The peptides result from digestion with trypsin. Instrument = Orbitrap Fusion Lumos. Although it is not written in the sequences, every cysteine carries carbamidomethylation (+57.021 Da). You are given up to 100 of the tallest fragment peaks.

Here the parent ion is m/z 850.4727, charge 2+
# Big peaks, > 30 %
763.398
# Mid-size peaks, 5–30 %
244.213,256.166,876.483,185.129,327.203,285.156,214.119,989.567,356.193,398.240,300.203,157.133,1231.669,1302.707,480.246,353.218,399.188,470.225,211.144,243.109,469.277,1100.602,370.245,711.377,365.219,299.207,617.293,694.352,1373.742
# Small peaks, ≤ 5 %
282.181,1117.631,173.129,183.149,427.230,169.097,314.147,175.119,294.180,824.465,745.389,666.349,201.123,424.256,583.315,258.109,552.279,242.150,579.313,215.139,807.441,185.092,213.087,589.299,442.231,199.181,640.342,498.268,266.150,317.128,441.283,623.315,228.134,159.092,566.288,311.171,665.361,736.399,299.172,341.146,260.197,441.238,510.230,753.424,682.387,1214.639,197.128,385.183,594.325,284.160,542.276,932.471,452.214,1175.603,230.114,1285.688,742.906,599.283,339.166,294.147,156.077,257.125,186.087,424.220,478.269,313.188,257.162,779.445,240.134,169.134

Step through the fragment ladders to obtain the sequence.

The 2+ precursor ion, m/z 850.4727, has neutral mass 1698.931 Da.

y-ion ladder, read starting at the C-terminus, from H2O plus a proton (19.018):
y2 294.180: +275.162 = a gap that could be F + K
y3 365.219: +71.039 = A
y4 480.246: +115.027 = D
y5 579.313: +99.067 = V
y6 666.349: +87.036 = S
y7 763.398: +97.049 = P
y8 876.483: +113.085 = L/I
y9 989.567: +113.084 = L/I
y10 1117.631: +128.064 = Q
y11 1231.669: +114.038 = N
y12 1302.707: +71.038 = A
y13 1373.742: +71.035 = A
Last y -> MH+ (whole peptide): 326.20 = a gap of unknown composition

b series from the N-terminal end, starting value H+ (1.007):
b2 185.129: +184.122 = a gap that could be A + L/I
b3 256.166: +71.037 = A
b4 327.203: +71.037 = A
b5 398.240: +71.037 = A
b6 469.277: +71.037 = A
b7 583.315: +114.038 = N
b8 711.377: +128.062 = Q
b9 824.465: +113.088 = L/I

So far the sequence reads [184.122]AAAANQLLPSVDA[275.162], with masses in place of the unread parts. Each L may be isoleucine.

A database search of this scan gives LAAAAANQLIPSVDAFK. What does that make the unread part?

The gap of 184.122 is LA, calculated 184.121.
The gap of 275.162 is FK, calculated 275.163.
The whole peptide comes to 1698.930 Da, against 1698.931 measured.

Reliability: very strong
Labelled peaks:
* 294.180 = y2
* 365.219 = y3
* 480.246 = y4
* 579.313 = y5
* 666.349 = y6
* 763.398 = y7
* 876.483 = y8
* 989.567 = y9
* 1117.631 = y10
* 1231.669 = y11
* 1302.707 = y12
* 1373.742 = y13
* 185.129 = b2
* 256.166 = b3
* 327.203 = b4
* 398.240 = b5
* 469.277 = b6
* 583.315 = b7
* 711.377 = b8
* 824.465 = b9
* 745.389 = y7-H2O
* 1100.602 = y10-NH3
* 1214.639 = y11-NH3
* 1285.688 = y12-NH3
* 566.288 = b7-NH3
* 694.352 = b8-NH3
* 807.441 = b9-NH3
* 157.133 = a2
* 299.207 = a4
* 370.245 = a5
* 441.283 = a6
* 183.149 = int IP-CO
* 185.092 = int PS
* 186.087 = int AN
* 211.144 = int IP
* 214.119 = int AAA
* 242.150 = int QL
* 243.109 = int NQ
* 257.125 = int AAN
* 266.150 = int PSV-H2O
* 284.160 = int PSV
* 285.156 = int AAAA
* 314.147 = int ANQ
* 356.193 = int NQL
* 385.183 = int AANQ
* 399.188 = int PSVD
* 427.230 = int ANQL
* 470.225 = int PSVDA
* 617.293 = int PSVDAF